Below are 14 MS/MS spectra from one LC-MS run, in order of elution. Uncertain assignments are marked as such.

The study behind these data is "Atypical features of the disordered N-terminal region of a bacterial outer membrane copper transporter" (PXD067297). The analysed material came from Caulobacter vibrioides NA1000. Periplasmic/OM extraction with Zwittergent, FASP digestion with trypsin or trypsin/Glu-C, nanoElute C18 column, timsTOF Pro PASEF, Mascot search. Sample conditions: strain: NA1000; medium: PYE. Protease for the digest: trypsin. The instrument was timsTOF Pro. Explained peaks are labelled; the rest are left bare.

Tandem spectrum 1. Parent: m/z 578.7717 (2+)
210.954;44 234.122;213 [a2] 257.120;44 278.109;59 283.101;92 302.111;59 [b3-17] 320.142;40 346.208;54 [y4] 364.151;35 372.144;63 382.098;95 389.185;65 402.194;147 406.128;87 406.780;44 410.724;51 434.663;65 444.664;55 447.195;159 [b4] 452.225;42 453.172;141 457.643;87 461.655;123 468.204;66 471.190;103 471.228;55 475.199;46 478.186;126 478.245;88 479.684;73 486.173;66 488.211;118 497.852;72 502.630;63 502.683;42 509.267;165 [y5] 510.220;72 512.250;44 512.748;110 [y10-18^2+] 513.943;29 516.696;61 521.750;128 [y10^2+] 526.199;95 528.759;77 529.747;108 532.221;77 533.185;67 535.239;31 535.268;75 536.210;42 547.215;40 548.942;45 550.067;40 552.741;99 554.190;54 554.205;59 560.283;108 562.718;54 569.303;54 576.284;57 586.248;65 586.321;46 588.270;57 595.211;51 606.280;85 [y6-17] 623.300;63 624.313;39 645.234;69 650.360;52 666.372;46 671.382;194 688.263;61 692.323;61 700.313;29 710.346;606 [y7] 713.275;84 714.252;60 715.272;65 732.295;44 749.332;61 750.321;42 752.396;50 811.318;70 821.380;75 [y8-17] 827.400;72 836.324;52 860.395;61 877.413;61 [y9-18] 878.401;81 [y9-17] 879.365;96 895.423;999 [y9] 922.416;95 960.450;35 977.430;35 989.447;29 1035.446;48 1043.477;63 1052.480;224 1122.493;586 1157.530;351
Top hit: NFGQSNYGAAK
Posterior probability: 99%
PTMs: none; Mass error: -1.8 ppm; Intensity explained: 29%

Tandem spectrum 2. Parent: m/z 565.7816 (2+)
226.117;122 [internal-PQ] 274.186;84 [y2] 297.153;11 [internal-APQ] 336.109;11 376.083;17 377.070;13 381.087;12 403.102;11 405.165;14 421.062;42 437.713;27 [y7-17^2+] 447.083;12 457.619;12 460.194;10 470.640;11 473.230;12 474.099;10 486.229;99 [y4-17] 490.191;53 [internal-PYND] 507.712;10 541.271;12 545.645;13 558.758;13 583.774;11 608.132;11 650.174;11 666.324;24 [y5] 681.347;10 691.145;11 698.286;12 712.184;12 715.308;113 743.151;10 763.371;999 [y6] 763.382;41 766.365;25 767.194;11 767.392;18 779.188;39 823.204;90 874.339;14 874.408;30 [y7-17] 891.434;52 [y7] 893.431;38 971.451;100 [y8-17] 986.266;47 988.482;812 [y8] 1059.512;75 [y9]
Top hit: AAPQPYNDVR
Posterior probability: 99%
PTMs: none; Mass error: -2.6 ppm; Intensity explained: 77%

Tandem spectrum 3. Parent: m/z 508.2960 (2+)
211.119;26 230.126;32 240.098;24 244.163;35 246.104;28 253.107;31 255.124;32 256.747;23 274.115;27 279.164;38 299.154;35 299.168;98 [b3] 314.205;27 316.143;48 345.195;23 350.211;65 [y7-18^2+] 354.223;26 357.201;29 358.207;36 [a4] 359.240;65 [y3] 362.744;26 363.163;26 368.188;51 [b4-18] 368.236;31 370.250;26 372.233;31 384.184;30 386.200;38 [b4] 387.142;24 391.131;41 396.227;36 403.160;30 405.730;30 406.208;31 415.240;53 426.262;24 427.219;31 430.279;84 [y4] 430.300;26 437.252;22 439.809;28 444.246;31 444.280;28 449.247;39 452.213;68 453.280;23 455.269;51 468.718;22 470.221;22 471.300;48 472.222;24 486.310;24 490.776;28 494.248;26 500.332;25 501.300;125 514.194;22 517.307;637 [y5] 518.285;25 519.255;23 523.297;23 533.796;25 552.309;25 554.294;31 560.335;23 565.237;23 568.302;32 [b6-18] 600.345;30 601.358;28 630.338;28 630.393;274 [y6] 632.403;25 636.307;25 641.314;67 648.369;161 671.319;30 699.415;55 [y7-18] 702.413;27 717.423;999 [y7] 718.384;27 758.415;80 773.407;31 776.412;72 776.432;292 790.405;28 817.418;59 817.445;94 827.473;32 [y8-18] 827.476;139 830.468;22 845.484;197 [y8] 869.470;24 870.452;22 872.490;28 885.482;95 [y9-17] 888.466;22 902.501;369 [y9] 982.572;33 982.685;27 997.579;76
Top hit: LGQSLSALAR
Posterior probability: 99%
PTMs: none; Mass error: -4.7 ppm; Intensity explained: 48%

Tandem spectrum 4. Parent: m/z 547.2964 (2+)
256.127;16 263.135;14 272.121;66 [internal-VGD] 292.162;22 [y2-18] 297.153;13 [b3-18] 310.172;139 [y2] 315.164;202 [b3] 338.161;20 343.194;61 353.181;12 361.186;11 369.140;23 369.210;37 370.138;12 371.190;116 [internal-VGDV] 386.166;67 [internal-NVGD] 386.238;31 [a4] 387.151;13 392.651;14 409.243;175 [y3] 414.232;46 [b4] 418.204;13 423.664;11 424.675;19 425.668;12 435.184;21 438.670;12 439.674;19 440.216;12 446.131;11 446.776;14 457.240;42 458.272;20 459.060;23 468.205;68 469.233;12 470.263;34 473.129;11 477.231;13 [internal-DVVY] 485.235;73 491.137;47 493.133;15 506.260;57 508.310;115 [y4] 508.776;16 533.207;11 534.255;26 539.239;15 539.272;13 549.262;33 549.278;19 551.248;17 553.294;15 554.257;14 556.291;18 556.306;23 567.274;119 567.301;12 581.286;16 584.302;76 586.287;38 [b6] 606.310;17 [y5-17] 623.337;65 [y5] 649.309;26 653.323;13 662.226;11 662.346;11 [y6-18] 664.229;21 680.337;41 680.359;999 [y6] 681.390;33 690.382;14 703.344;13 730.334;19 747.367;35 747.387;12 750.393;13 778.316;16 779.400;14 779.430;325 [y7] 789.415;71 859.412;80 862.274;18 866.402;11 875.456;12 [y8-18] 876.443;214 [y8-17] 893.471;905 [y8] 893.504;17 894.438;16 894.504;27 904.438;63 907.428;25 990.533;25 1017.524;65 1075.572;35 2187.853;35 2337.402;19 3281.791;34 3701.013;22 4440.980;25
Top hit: SINVGDVVYK
Posterior probability: 99%
PTMs: none; Mass error: -3.0 ppm; Intensity explained: 63%

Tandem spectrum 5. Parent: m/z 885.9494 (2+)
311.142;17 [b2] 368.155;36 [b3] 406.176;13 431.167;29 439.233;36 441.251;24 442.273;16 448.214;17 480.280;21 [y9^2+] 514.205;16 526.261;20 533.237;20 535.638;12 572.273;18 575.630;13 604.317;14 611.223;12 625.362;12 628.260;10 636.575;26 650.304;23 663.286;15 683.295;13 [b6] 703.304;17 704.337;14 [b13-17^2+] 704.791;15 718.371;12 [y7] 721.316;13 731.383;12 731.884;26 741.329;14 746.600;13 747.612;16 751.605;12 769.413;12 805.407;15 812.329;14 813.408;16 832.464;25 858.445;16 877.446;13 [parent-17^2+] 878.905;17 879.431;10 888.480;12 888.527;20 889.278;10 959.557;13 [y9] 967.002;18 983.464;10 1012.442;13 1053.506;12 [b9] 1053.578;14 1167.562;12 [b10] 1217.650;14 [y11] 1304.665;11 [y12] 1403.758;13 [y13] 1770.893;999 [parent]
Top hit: YFGVSEEKLNGLSAEK
Posterior probability: 85%
PTMs: none; Mass error: +0.4 ppm; Intensity explained: 63%

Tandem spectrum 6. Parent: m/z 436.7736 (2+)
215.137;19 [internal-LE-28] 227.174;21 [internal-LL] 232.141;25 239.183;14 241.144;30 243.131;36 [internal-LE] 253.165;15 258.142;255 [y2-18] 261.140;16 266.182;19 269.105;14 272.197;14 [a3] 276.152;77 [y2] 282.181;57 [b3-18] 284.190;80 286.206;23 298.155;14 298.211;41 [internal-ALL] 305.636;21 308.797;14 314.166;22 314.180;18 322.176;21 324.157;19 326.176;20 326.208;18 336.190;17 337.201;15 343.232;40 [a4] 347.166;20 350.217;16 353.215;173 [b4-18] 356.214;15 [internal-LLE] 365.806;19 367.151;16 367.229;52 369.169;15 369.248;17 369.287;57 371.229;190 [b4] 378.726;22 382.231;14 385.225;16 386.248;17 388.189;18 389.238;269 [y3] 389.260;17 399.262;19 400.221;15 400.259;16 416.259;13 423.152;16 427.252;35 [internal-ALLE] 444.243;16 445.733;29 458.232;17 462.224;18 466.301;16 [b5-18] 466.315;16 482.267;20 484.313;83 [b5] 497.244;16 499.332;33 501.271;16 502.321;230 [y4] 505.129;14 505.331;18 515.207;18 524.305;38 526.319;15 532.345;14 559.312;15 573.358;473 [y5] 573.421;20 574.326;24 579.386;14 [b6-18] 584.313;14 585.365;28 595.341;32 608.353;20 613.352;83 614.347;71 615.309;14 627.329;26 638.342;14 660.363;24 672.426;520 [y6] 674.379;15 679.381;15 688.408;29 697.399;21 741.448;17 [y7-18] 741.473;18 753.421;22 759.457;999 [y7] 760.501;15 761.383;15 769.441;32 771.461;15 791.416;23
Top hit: ISVALLEK
Posterior probability: 99%
PTMs: none; Mass error: -6.0 ppm; Intensity explained: 67%

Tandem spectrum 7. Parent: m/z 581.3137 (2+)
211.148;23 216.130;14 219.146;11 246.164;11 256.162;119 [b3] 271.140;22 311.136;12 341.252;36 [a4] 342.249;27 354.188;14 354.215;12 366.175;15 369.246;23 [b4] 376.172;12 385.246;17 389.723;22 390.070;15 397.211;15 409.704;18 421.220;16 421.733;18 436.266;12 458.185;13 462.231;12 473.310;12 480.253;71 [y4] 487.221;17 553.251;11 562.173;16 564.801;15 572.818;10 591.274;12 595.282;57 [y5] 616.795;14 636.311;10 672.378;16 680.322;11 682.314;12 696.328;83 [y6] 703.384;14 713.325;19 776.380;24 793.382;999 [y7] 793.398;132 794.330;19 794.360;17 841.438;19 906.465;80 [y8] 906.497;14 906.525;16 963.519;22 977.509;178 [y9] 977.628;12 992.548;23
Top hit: ALALPTDFSAR
Posterior probability: 99%
PTMs: none; Mass error: -5.3 ppm; Intensity explained: 67%

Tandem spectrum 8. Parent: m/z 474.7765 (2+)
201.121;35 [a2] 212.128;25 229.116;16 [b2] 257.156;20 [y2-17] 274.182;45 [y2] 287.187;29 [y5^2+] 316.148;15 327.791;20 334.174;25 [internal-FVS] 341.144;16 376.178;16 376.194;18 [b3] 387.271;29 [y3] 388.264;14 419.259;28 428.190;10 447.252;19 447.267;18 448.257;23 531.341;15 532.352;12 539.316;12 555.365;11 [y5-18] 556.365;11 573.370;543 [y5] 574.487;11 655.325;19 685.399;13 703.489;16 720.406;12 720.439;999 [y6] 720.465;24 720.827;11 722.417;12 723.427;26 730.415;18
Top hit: DIFVSLVR
Posterior probability: 85%
PTMs: none; Mass error: -5.9 ppm; Intensity explained: 81%

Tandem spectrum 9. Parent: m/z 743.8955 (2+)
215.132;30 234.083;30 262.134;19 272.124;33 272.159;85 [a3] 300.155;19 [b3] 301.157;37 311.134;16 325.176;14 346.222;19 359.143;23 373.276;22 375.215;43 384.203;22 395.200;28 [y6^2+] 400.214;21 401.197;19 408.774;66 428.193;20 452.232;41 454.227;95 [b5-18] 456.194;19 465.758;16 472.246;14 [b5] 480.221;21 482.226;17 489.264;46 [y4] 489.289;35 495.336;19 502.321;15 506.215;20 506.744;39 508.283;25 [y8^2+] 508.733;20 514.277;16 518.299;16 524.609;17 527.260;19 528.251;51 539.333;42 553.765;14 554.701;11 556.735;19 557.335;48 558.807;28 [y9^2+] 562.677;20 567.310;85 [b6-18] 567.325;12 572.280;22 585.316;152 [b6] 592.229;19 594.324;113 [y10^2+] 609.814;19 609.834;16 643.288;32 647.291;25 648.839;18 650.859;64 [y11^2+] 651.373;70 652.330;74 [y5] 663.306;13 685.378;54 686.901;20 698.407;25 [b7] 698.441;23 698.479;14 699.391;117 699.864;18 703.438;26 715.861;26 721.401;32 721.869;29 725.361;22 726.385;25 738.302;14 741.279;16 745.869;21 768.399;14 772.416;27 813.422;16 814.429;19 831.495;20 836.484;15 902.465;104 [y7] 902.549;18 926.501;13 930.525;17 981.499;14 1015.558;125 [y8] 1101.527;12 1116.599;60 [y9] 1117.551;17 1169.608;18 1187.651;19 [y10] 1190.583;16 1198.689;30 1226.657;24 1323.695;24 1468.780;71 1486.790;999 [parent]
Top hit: DALATLLHYNLDK
Posterior probability: 99%
PTMs: none; Mass error: -4.2 ppm; Intensity explained: 51%

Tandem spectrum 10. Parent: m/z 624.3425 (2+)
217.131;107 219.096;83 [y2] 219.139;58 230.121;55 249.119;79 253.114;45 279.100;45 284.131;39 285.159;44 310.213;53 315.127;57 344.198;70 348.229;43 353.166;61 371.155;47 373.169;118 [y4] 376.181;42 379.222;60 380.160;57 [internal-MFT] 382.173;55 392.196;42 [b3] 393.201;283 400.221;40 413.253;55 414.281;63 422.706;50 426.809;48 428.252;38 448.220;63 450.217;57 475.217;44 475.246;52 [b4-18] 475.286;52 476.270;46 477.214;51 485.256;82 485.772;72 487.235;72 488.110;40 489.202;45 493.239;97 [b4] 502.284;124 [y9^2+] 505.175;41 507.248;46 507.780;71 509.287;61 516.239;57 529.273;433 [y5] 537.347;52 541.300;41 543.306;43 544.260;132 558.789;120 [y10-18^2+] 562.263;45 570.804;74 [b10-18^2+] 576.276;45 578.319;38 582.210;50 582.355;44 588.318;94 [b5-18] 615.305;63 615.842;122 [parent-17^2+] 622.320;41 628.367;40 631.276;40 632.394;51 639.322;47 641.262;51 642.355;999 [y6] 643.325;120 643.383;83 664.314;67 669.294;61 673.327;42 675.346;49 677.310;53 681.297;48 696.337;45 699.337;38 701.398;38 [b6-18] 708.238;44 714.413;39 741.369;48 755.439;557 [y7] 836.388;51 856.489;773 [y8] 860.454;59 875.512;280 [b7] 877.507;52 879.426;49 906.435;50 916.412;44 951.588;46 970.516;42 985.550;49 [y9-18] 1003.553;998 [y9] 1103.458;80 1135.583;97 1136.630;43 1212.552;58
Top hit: LMFTILRPGEA
Posterior probability: 99%
PTMs: none; Mass error: -3.1 ppm; Intensity explained: 52%

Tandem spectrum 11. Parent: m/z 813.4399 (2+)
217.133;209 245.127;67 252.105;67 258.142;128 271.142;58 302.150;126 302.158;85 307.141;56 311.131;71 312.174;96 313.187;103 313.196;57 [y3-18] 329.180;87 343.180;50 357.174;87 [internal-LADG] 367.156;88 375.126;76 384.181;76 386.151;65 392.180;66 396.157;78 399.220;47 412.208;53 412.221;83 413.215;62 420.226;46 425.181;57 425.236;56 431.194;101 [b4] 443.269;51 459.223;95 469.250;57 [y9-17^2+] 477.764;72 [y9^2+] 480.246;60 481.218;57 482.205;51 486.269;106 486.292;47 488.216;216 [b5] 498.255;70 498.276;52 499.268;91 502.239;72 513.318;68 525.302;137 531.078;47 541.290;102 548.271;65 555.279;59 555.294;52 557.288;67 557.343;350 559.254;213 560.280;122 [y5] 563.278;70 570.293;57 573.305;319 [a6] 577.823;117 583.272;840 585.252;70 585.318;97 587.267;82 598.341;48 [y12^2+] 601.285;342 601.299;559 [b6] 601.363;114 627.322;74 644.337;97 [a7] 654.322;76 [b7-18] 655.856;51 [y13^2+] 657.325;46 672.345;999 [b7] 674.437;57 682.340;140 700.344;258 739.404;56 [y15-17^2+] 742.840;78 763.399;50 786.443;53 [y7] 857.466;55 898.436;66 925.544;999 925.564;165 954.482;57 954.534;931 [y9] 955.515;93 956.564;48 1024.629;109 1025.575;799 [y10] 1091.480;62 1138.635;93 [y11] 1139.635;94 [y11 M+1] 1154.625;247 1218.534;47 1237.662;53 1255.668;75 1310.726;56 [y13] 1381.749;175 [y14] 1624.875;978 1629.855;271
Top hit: MLADGIAPAIIDNVGR
Posterior probability: 99%
PTMs: none; Mass error: +2.8 ppm; Intensity explained: 34%

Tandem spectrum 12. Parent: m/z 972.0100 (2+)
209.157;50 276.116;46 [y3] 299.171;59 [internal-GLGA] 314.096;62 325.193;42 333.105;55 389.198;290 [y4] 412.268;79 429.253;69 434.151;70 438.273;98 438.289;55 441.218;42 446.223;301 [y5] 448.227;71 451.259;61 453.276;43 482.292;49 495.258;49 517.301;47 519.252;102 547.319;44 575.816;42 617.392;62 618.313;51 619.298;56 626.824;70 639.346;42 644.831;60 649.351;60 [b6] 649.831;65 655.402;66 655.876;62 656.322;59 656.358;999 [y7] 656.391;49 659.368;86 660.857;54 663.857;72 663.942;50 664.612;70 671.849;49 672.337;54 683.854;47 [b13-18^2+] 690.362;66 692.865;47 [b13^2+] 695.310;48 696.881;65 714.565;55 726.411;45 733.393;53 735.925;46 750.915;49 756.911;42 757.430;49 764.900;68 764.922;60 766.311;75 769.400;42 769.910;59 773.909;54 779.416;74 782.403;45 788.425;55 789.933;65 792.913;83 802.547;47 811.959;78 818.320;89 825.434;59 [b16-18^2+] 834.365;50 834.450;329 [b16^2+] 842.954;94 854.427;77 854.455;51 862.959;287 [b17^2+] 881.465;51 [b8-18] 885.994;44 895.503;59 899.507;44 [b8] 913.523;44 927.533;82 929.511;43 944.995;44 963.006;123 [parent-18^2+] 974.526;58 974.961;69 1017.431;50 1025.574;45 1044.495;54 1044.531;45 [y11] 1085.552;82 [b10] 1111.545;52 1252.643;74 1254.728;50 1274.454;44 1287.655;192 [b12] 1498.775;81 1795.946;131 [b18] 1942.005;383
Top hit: IAYTSLLHADTTPIGLGAE
Posterior probability: 99%
PTMs: none; Mass error: +0.4 ppm; Intensity explained: 38%

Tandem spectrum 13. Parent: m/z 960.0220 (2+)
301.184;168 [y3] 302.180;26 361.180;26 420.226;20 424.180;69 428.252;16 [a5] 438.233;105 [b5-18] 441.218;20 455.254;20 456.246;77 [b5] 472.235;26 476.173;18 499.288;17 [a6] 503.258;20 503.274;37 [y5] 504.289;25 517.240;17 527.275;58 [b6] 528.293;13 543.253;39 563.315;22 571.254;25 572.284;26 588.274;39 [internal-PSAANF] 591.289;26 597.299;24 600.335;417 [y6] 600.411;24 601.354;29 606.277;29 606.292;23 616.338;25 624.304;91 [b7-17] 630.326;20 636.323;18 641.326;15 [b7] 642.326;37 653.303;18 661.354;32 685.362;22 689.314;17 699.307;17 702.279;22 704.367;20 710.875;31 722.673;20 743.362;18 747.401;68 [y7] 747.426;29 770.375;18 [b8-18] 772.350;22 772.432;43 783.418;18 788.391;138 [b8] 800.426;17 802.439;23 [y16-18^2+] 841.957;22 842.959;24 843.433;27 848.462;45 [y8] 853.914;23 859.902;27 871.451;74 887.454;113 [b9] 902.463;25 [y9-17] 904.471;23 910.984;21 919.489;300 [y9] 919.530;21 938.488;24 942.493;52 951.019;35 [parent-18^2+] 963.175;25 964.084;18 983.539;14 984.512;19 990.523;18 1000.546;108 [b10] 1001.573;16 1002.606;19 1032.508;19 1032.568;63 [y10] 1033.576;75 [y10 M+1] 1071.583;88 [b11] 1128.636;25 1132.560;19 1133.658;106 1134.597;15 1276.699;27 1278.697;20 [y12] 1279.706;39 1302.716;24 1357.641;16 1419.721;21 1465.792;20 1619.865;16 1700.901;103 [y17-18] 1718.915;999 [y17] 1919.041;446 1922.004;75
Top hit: VTPSAANFVLATFPTTPGK
Posterior probability: 99%
PTMs: none; Mass error: +4.9 ppm; Intensity explained: 58%

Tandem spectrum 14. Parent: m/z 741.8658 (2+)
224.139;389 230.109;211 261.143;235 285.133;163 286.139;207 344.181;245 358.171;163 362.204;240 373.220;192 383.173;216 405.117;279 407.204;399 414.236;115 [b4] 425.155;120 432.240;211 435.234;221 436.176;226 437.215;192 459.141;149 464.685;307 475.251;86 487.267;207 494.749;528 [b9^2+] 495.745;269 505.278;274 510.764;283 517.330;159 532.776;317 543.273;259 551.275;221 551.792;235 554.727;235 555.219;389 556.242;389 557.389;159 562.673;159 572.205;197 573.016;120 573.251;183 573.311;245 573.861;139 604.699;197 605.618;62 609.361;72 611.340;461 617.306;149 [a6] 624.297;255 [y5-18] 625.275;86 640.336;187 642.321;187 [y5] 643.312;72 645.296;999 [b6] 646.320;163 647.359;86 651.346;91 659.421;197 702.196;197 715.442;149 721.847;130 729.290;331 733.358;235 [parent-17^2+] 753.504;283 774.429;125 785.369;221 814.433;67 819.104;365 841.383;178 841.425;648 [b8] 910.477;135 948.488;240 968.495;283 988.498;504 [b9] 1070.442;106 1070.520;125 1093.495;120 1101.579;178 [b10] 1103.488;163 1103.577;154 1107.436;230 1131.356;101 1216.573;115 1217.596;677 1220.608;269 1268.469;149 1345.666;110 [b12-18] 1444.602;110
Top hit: KLGDC[+57.0215]APVFLDFT
Posterior probability: 70%